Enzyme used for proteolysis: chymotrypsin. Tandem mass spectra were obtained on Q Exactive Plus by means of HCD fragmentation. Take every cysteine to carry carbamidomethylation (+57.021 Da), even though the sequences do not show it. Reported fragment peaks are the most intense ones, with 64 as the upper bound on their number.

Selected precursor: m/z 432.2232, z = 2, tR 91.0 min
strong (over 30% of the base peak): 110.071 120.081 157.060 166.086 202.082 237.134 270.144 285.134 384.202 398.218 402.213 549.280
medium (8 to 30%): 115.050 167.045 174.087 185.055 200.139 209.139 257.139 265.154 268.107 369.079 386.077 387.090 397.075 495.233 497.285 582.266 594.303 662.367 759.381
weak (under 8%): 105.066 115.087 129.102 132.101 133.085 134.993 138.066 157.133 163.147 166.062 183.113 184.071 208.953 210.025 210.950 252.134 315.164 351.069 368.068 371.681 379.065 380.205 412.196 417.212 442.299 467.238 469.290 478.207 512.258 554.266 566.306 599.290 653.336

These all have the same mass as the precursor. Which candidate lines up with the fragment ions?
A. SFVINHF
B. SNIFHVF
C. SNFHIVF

Answer: B (SNIFHVF).

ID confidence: 0.99
Explained peaks: b2 at 202.082, internal-IFH at 398.218, immonium H at 110.071, y3-H2O at 384.202, immonium F at 120.081, y3 at 402.213, y4 at 549.280, y1 at 166.086, b2-NH3 at 185.055, internal-IFHV at 497.285, b5-NH3 at 582.266, y6-NH3 at 759.381, a2 at 174.087, y5 at 662.367, y2 at 265.154, b2-H2O at 184.071, b3 at 315.164, internal-NIFH at 512.258, b5 at 599.290